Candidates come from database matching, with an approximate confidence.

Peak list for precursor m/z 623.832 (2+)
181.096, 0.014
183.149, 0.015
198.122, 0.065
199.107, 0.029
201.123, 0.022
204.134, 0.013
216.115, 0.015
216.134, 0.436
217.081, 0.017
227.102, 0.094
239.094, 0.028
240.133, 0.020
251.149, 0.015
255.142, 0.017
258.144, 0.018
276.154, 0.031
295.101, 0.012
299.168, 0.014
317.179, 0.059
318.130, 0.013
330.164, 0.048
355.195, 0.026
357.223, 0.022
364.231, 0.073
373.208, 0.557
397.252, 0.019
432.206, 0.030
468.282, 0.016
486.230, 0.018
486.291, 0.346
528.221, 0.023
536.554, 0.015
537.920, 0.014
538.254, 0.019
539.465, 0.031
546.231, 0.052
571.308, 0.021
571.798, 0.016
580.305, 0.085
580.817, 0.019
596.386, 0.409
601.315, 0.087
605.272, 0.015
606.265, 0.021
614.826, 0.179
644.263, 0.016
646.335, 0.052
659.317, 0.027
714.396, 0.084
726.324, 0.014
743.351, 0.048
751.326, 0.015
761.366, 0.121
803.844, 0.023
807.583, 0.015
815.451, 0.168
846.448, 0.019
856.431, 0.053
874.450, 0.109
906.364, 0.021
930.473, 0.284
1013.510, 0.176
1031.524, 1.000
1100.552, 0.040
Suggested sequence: SKTDTLDLPEK
ID confidence: 99%
Formula: C53H91N13O21; Monoisotopic mass: 1245.6452 Da; Bond coverage: 10 of 10; Protein match: Endoplasmic reticulum aminopeptidase 2 (ERAP2, Q6P179); Order not shown by the fragments: none
Ion assignments:
| m/z | ion |
|---|---|
| 198.122 | b2-H2O |
| 199.107 | b2-NH3 |
| 216.134 | b2 |
| 217.081 | internal TD |
| 227.102 | internal PE |
| 258.144 | y2-H2O |
| 276.154 | y2 |
| 299.168 | b3-H2O |
| 317.179 | b3 |
| 318.130 | internal TDT |
| 330.164 | internal DTL |
| 355.195 | y3-H2O |
| 373.208 | y3 |
| 432.206 | b4 |
| 468.282 | y4-H2O |
| 486.291 | y4 |
| 571.308 | y10-H2O++ |
| 571.798 | y10-NH3++ |
| 580.305 | y10++ |
| 601.315 | y5 |
| 614.826 | precursor-H2O++ |
| 646.335 | b6 |
| 714.396 | y6 |
| 743.351 | b7-H2O |
| 761.366 | b7 |
| 815.451 | y7 |
| 846.448 | a8 |
| 856.431 | b8-H2O |
| 874.450 | b8 |
| 930.473 | y8 |
| 1013.510 | y9-H2O |
| 1031.524 | y9 |
| 1100.552 | b10 |

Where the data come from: The sample is from Homo sapiens. Conditions of this sample: material: exosomes (extracellular vesicles) from AML blasts; clinical group: acute myeloid leukemia; method: LC-MS/MS, Q Exactive. Cleavage enzyme: trypsin. The fragmentation method was HCD.